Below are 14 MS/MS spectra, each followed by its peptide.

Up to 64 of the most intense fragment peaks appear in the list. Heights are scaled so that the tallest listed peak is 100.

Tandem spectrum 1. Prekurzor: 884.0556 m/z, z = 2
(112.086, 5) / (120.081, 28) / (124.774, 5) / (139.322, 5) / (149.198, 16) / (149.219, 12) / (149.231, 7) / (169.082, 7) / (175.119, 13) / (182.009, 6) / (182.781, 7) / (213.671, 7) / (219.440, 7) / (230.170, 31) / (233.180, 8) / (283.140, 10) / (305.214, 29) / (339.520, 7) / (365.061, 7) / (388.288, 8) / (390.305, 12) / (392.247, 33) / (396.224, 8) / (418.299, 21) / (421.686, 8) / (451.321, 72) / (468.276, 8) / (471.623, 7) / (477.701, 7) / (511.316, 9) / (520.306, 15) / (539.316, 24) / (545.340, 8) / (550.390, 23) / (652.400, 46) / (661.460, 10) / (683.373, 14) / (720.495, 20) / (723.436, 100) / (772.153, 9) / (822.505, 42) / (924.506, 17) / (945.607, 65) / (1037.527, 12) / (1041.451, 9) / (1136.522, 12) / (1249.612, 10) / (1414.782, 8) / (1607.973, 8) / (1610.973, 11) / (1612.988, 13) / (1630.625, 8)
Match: [TMTpro]-SFLAVPQGLVK[TMTpro]
Probability correct: 99%
Other contenders: nothing close
Mods: a TMTpro tag on the N-terminus and a TMTpro tag on K11
Theoretical neutral mass: 1766.0951 Da
Order taken from the database: P6-Q7, G8-L9
Matched peaks: [(120.081, "F immonium"), (283.140, "internal PQG"), (305.214, "cleaved tag"), (392.247, "b1"), (396.224, "internal AVPQ"), (451.321, "y1"), (511.316, "a2"), (539.316, "b2"), (550.390, "y2"), (652.400, "b3"), (720.495, "y4"), (723.436, "b4"), (822.505, "b5"), (945.607, "y6")]

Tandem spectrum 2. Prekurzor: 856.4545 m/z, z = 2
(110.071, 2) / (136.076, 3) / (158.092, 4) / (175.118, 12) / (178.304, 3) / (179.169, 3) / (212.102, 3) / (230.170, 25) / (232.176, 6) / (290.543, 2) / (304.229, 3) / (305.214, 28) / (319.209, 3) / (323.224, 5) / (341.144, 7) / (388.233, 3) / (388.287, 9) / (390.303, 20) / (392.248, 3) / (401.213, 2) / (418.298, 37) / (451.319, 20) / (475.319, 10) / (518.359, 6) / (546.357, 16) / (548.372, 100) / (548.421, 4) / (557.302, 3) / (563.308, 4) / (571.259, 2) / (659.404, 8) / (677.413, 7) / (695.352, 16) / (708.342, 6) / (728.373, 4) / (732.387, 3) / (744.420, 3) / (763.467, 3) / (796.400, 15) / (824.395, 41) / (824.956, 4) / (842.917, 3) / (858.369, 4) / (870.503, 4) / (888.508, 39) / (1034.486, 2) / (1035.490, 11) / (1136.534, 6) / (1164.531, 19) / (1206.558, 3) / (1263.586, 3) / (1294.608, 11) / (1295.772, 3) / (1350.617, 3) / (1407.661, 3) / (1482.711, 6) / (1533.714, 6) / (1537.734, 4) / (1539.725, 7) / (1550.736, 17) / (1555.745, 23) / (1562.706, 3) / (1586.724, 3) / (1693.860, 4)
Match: [+304.2071]-IGAC[+45.9877]EPNEPK[+304.2071]
Probability correct: 90%
Other contenders: nothing close
Matched peaks: [(212.102, "internal PN"), (305.214, "cleaved tag"), (341.144, "internal EPN"), (390.303, "a1"), (418.298, "b1"), (451.319, "y1"), (475.319, "b2"), (518.359, "a3"), (546.357, "b3"), (548.372, "y2"), (659.404, "y3-H2O"), (677.413, "y3"), (695.352, "b4"), (796.400, "a5"), (824.395, "b5"), (870.503, "y5-H2O"), (888.508, "y5"), (1035.490, "b7"), (1136.534, "a8"), (1164.531, "b8"), (1294.608, "y9")]

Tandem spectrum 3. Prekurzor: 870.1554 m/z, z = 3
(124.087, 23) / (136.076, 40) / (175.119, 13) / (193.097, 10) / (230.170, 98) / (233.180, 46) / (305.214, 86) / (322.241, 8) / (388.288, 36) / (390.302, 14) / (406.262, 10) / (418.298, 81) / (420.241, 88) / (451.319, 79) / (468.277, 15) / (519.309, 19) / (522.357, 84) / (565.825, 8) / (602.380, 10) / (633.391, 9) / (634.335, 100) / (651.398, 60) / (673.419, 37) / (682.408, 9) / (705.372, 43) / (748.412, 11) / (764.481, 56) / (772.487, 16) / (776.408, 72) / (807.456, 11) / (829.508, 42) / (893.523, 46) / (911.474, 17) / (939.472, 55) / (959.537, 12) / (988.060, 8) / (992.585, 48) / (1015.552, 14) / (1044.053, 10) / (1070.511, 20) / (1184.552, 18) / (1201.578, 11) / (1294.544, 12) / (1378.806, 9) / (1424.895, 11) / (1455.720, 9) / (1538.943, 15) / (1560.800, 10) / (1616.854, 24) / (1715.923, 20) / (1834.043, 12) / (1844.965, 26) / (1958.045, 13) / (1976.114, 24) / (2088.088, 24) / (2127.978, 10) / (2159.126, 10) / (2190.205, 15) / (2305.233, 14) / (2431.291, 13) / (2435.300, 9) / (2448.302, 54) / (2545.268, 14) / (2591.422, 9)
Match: [TMTpro]-DVDAAYMNK[TMTpro]VELEAK[TMTpro]
Probability correct: 99%
Other contenders: nothing close
Mods: a TMTpro tag on the N-terminus, a TMTpro tag on K9 and a TMTpro tag on K15
Theoretical neutral mass: 2607.4400 Da
Order taken from the database: none
Matched peaks: [(136.076, "Y immonium"), (305.214, "cleaved tag"), (420.241, "b1"), (451.319, "y1"), (519.309, "b2"), (522.357, "y2"), (633.391, "y3-H2O"), (634.335, "b3"), (651.398, "y3"), (705.372, "b4"), (748.412, "a5"), (764.481, "y4"), (776.408, "b5"), (893.523, "y5"), (911.474, "a6"), (939.472, "b6"), (988.060, "y12²⁺"), (992.585, "y6"), (1044.053, "b13²⁺"), (1070.511, "b7"), (1184.552, "b8"), (1424.895, "y7"), (1538.943, "y8"), (1616.854, "b9"), (1715.923, "b10"), (1844.965, "b11"), (1958.045, "b12")]

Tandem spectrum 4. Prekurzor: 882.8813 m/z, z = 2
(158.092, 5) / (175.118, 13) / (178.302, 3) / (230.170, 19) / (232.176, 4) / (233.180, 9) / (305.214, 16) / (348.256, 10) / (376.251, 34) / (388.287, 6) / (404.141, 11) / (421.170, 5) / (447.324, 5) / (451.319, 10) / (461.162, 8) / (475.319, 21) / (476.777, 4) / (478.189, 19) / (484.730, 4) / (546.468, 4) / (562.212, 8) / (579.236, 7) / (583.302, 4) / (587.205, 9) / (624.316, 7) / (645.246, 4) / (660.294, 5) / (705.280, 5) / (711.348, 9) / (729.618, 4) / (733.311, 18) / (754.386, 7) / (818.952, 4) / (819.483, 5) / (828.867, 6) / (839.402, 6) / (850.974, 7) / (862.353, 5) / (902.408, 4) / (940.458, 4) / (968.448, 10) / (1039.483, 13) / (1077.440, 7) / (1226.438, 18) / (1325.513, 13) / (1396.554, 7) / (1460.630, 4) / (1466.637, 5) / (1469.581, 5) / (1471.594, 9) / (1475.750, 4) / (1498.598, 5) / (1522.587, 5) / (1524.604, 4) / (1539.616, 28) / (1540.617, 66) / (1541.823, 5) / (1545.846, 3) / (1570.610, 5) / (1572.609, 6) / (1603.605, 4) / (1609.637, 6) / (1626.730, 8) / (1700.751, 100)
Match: [+304.2071]-AVC[+45.9877]SQEAM[+15.9949]TGPC[+45.9877]R
Probability correct: 90%
Other contenders: nothing close
Matched peaks: [(158.092, "y1-NH3"), (175.118, "y1"), (305.214, "cleaved tag"), (348.256, "a1"), (376.251, "b1"), (404.141, "y3-NH3"), (421.170, "y3"), (447.324, "a2"), (461.162, "y4-NH3"), (475.319, "b2"), (478.189, "y4"), (562.212, "y5-NH3"), (579.236, "y5"), (624.316, "b3"), (711.348, "b4"), (733.311, "y7-CH4SO"), (839.402, "b5"), (862.353, "y8-CH4SO"), (940.458, "a6"), (968.448, "b6"), (1039.483, "b7"), (1077.440, "y10-CH4SO"), (1226.438, "y11-CH4SO"), (1325.513, "y12-CH4SO")]

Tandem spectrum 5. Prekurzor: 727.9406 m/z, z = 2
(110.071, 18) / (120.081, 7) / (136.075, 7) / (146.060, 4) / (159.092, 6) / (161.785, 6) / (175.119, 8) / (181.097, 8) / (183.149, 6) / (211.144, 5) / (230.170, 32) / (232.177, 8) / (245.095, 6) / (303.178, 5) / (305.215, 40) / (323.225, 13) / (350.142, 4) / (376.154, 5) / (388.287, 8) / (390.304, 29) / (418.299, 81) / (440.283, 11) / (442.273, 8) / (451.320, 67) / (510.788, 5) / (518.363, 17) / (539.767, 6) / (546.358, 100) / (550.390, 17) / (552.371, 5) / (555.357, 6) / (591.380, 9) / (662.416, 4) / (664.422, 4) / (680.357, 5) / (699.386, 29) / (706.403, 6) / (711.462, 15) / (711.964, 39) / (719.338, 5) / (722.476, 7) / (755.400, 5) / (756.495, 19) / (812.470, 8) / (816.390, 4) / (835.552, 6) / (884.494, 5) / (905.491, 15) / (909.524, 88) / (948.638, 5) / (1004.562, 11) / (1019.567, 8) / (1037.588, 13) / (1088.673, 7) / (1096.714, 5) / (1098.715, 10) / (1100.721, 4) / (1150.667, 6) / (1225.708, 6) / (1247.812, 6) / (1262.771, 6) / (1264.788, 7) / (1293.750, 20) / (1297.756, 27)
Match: [+304.2071]-LQPLC[+45.9877]VK[+304.2071]
Probability correct: 90%
Other contenders: nothing close
Matched peaks: [(183.149, "internal PL-CO"), (211.144, "internal PL"), (305.215, "cleaved tag"), (390.304, "a1"), (418.299, "b1"), (451.320, "y1"), (518.363, "a2"), (546.358, "b2"), (550.390, "y2"), (699.386, "y3"), (756.495, "b4"), (812.470, "y4"), (905.491, "b5"), (909.524, "y5"), (1004.562, "b6"), (1037.588, "y6")]

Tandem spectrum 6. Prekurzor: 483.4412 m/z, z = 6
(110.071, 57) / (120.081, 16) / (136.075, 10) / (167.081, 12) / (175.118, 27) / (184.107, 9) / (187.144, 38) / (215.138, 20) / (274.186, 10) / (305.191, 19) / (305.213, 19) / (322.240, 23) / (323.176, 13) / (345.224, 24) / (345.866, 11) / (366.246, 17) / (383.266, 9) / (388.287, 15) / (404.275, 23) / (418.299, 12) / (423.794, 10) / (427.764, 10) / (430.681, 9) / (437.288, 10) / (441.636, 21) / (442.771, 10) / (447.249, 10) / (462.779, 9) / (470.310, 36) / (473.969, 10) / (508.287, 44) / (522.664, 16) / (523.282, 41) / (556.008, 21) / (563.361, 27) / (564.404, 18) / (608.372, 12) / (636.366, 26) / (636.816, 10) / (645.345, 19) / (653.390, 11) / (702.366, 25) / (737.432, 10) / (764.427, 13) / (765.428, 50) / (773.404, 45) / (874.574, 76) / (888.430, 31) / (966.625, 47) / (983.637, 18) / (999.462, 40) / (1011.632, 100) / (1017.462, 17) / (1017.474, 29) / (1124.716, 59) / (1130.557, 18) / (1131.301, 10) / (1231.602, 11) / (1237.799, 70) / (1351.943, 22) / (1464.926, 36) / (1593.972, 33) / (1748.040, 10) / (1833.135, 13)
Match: [TMTpro]-K[TMTpro]HHLIINEATLEDAGHYAVR
Probability correct: 99%
Other contenders: nothing close
Mods: a TMTpro tag on the N-terminus and a TMTpro tag on K1
Theoretical neutral mass: 2894.6012 Da
Order taken from the database: K1-H2, I6-N7
Matched peaks: [(110.071, "H immonium"), (136.075, "Y immonium"), (175.118, "y1"), (187.144, "internal TL-CO"), (215.138, "internal TL"), (274.186, "y2"), (305.213, "cleaved tag"), (323.176, "y5²⁺"), (345.224, "y3"), (508.287, "y4"), (645.345, "y5"), (702.366, "y6"), (773.404, "y7"), (874.574, "b2"), (888.430, "y8"), (983.637, "a3"), (999.462, "y9-H2O"), (1011.632, "b3"), (1017.474, "y9"), (1124.716, "b4"), (1130.557, "y10"), (1231.602, "y11"), (1237.799, "b5"), (1464.926, "b7"), (1593.972, "b8"), (1748.040, "b10-H2O")]

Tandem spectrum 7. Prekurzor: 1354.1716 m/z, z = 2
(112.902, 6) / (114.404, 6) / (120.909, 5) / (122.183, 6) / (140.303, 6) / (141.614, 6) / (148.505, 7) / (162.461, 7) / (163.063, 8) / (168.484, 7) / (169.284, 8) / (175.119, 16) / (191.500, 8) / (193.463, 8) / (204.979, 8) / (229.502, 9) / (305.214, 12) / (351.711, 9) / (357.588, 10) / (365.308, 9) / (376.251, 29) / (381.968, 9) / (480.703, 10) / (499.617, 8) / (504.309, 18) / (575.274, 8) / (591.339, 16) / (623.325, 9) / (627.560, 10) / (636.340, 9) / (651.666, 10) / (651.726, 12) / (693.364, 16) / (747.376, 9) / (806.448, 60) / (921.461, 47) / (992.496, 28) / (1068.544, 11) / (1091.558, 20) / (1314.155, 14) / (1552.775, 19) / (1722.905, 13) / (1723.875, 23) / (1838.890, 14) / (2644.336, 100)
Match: [TMTpro]-AQSSQDAVSSM[Oxidation]NLFDLGGQYLR
Probability correct: 99%
Other contenders: nothing close
Mods: a TMTpro tag on the N-terminus and oxidation on M11
Theoretical neutral mass: 2706.3244 Da
Order taken from the database: S4-D6, S9-L13, F14-L16, G18-L21
Matched peaks: [(175.119, "y1"), (305.214, "cleaved tag"), (376.251, "b1"), (504.309, "b2"), (591.339, "b3"), (636.340, "y5"), (693.364, "y6"), (921.461, "b6"), (992.496, "b7"), (1068.544, "y9"), (1091.558, "b8"), (1552.775, "y14-CH4SO")]

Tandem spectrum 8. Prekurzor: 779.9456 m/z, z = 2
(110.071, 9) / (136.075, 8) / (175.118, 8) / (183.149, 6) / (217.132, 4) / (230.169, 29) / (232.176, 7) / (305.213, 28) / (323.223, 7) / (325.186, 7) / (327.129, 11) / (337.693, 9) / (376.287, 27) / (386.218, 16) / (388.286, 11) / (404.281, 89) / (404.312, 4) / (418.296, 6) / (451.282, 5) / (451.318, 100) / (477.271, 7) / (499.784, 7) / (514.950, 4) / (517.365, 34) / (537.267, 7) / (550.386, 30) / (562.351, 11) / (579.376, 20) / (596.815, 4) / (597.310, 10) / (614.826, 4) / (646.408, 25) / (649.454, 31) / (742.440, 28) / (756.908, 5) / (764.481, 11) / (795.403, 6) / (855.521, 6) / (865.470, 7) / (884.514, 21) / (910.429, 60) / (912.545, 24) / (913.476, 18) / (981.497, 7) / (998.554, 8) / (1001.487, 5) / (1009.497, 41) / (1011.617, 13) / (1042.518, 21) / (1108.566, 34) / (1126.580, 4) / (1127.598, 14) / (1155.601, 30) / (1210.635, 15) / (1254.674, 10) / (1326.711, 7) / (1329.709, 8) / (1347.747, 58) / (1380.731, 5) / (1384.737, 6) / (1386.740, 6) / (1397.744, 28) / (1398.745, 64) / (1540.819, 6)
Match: [+304.2071]-VIEC[+45.9877]DVVK[+304.2071]
Probability correct: 90%
Other contenders: nothing close
Matched peaks: [(305.213, "cleaved tag"), (376.287, "a1"), (404.281, "b1"), (451.318, "y1"), (517.365, "b2"), (550.386, "y2"), (646.408, "b3"), (649.454, "y3"), (764.481, "y4"), (795.403, "b4"), (910.429, "b5"), (913.476, "y5"), (981.497, "a6"), (1009.497, "b6"), (1042.518, "y6"), (1108.566, "b7"), (1155.601, "y7")]

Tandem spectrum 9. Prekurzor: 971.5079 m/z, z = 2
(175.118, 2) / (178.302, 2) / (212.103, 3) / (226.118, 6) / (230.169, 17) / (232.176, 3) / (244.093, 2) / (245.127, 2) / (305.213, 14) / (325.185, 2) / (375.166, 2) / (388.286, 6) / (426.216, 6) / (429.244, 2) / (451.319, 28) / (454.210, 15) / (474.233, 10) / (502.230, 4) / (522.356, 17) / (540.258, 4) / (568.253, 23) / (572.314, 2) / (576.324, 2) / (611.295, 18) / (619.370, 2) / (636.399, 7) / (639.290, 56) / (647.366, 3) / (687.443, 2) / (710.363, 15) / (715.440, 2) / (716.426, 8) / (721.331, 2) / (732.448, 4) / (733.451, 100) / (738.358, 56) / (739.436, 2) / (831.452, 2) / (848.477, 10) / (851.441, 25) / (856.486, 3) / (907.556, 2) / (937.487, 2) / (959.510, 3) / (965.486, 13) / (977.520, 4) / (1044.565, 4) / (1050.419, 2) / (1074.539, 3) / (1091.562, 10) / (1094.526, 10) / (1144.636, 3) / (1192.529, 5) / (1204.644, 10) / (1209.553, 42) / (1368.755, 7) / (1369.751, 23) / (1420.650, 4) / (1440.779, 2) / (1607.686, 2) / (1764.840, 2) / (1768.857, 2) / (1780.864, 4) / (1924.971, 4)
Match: [+304.2071]-C[+45.9877]NAVINEDPNAK[+304.2071]
Probability correct: 90%
Other contenders: nothing close
Matched peaks: [(212.103, "internal PN"), (244.093, "internal NE"), (305.213, "cleaved tag"), (426.216, "a1"), (451.319, "y1"), (454.210, "b1"), (522.356, "y2"), (540.258, "a2"), (568.253, "b2"), (611.295, "a3"), (619.370, "y3-NH3"), (636.399, "y3"), (639.290, "b3"), (710.363, "a4"), (715.440, "y4-H2O"), (716.426, "y4-NH3"), (721.331, "b4-NH3"), (733.451, "y4"), (738.358, "b4"), (831.452, "y5-NH3"), (848.477, "y5"), (851.441, "b5"), (937.487, "a6"), (959.510, "y6-H2O"), (965.486, "b6"), (977.520, "y6"), (1074.539, "y7-NH3"), (1091.562, "y7"), (1094.526, "b7"), (1192.529, "b8-NH3"), (1204.644, "y8"), (1209.553, "b8"), (1420.650, "b10")]

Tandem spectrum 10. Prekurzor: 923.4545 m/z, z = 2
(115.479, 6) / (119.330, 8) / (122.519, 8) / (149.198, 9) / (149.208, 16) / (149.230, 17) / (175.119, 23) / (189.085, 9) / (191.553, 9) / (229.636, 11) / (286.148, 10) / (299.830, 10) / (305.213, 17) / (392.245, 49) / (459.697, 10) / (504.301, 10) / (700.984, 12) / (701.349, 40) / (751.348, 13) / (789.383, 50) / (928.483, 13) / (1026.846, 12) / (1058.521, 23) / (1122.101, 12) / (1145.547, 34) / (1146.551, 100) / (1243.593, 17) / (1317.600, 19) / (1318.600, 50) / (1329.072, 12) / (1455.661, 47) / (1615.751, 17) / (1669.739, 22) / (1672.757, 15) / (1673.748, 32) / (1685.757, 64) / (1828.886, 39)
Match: [TMTpro]-SHGDNLEGQQEATR
Probability correct: 90%
Other contenders: nothing close
Mods: a TMTpro tag on the N-terminus
Theoretical neutral mass: 1844.8938 Da
Order taken from the database: G3-D4, N5-L6, G8-T13
Matched peaks: [(175.119, "y1"), (305.213, "cleaved tag"), (392.245, "b1"), (701.349, "b4"), (789.383, "y7"), (928.483, "b6"), (1145.547, "y10"), (1317.600, "y12")]

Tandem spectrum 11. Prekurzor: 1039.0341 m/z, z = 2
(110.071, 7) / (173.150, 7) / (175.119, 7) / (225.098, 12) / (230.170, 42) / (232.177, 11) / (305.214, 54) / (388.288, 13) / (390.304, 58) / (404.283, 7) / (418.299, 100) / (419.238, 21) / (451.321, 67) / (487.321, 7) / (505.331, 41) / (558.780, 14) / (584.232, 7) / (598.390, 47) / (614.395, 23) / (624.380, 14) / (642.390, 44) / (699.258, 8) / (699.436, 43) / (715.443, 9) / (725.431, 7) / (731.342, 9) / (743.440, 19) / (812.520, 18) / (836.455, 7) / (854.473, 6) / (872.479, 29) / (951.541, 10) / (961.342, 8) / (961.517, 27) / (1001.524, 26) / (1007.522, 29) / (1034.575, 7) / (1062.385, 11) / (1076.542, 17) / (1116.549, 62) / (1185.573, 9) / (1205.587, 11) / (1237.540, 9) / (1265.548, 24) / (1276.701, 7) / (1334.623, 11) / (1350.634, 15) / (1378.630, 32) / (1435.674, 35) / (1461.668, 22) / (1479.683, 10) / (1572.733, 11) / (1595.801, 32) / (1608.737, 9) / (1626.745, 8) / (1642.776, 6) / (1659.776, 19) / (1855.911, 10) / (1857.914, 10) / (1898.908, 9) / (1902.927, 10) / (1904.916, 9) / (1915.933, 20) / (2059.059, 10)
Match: [+304.2071]-ISHTEEDC[+45.9877]LTFK[+304.2071]
Probability correct: 90%
Other contenders: nothing close
Matched peaks: [(110.071, "H immonium"), (225.098, "internal SH"), (305.214, "cleaved tag"), (390.304, "a1"), (418.299, "b1"), (451.321, "y1"), (487.321, "b2-H2O"), (505.331, "b2"), (558.780, "b7²⁺"), (598.390, "y2"), (614.395, "a3"), (624.380, "b3-H2O"), (642.390, "b3"), (699.436, "y3"), (715.443, "a4"), (725.431, "b4-H2O"), (731.342, "b10-H2O²⁺"), (743.440, "b4"), (812.520, "y4"), (854.473, "b5-H2O"), (872.479, "b5"), (961.517, "y5"), (1001.524, "b6"), (1076.542, "y6"), (1116.549, "b7"), (1205.587, "y7"), (1265.548, "b8"), (1334.623, "y8"), (1350.634, "a9"), (1378.630, "b9"), (1435.674, "y9"), (1461.668, "b10-H2O"), (1479.683, "b10"), (1572.733, "y10"), (1608.737, "b11-H2O"), (1626.745, "b11"), (1659.776, "y11")]

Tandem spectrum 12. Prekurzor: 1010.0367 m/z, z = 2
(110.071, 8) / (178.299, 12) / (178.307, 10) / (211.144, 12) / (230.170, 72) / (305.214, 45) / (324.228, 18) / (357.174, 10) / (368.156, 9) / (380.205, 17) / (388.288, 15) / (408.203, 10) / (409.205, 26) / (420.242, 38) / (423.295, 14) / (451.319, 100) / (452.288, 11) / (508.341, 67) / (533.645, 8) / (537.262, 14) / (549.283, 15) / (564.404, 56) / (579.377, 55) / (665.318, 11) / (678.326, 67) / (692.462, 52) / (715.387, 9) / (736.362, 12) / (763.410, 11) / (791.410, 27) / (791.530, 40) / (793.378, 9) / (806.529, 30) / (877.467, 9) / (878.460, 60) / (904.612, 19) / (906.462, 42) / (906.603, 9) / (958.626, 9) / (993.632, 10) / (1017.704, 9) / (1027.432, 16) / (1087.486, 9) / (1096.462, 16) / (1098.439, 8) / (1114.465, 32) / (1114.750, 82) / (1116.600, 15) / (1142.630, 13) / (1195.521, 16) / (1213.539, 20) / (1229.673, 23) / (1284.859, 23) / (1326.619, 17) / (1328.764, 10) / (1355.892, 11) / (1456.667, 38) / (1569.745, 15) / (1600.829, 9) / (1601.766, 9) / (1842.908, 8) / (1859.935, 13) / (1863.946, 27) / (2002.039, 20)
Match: [+304.2071]-DEELSC[+45.9877]SVLELK[+304.2071]
Probability correct: 90%
Other contenders: nothing close
Matched peaks: [(305.214, "cleaved tag"), (420.242, "b1"), (451.319, "y1"), (549.283, "b2"), (564.404, "y2"), (678.326, "b3"), (763.410, "a4"), (791.410, "b4"), (806.529, "y4"), (1027.432, "b6"), (1096.462, "b7-H2O"), (1114.465, "b7"), (1195.521, "b8-H2O"), (1213.539, "b8"), (1326.619, "b9")]

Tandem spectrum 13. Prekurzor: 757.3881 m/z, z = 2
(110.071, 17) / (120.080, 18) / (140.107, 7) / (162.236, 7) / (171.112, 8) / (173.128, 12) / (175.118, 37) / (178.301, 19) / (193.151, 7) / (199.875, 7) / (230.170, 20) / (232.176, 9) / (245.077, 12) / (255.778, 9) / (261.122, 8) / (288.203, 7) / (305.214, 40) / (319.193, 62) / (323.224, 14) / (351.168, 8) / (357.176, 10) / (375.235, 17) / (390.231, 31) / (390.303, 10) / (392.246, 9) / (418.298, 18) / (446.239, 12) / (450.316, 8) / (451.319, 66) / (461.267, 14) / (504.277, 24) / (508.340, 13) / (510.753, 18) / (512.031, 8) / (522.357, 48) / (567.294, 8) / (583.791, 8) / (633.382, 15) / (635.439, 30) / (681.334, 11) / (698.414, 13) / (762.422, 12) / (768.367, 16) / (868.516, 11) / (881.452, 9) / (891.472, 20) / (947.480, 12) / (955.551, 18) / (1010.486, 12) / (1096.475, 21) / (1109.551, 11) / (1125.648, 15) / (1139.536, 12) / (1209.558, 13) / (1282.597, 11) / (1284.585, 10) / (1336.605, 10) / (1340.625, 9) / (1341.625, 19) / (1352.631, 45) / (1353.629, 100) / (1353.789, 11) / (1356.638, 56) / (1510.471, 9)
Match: [+304.2071]-LC[+45.9877]NSLEESIR
Probability correct: 90%
Other contenders: nothing close
Matched peaks: [(175.118, "y1"), (288.203, "y2"), (305.214, "cleaved tag"), (375.235, "y3"), (390.303, "a1"), (418.298, "b1"), (504.277, "y4"), (567.294, "b2"), (681.334, "b3"), (768.367, "b4"), (881.452, "b5"), (947.480, "y8"), (1010.486, "b6"), (1096.475, "y9"), (1139.536, "b7")]

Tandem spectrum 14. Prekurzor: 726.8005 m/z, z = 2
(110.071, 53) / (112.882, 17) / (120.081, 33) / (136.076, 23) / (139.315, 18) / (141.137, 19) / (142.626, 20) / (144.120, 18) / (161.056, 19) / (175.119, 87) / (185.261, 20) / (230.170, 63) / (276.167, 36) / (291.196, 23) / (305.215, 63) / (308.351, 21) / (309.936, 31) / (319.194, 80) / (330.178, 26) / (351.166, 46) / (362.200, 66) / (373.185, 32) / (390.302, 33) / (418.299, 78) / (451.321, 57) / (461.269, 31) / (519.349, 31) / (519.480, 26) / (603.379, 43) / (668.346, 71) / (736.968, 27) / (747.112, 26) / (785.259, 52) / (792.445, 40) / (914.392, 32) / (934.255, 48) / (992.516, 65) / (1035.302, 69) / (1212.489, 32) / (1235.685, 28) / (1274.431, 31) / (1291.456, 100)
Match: [+304.2071]-LTC[+45.9877]PC[+45.9877]C[+45.9877]NTR
Probability correct: 90%
Other contenders: nothing close
Matched peaks: [(175.119, "y1"), (276.167, "y2"), (305.215, "cleaved tag"), (373.185, "y3-NH3"), (390.302, "a1"), (418.299, "b1"), (519.349, "b2"), (668.346, "b3"), (785.259, "y6"), (914.392, "b5"), (934.255, "y7"), (1035.302, "y8")]

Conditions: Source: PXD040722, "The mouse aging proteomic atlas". The sample originates from Mus musculus. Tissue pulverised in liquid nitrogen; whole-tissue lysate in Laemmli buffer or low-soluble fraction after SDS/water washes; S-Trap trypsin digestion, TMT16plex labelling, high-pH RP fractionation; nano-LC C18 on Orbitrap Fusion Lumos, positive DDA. The peptides come from proteins digested with trypsin. Measured on Orbitrap Fusion Lumos.